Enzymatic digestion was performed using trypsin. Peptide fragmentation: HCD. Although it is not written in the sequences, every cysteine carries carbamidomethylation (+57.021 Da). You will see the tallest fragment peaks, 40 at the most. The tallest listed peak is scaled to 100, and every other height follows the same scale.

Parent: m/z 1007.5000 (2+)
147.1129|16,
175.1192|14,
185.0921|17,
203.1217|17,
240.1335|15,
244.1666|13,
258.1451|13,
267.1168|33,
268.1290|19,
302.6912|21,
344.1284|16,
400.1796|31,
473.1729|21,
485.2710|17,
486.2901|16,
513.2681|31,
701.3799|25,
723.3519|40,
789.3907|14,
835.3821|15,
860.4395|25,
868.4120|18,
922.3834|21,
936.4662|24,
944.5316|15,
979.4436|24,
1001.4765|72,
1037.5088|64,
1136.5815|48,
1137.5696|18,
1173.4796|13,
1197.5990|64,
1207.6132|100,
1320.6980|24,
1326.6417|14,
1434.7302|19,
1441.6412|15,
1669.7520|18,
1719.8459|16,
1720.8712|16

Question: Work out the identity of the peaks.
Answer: 147.11 (y1) | 185.09 (PS internal) | 258.15 (y2-H2O) | 267.12 (a2) | 400.18 (PSTN internal) | 513.27 (PSTNI internal) | 723.35 (y7) | 860.44 (y17^2+) | 936.47 (y9) | 1037.51 (y10) | 1136.58 (y11) | 1207.61 (y12) | 1320.70 (y13) | 1434.73 (y14)

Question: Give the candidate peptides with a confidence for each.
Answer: {"MYPSTNIAVTNVGTTTSEK": 0.99}

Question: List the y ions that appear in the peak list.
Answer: y1, y7, y9, y10, y11, y12, y13, y14 and y17.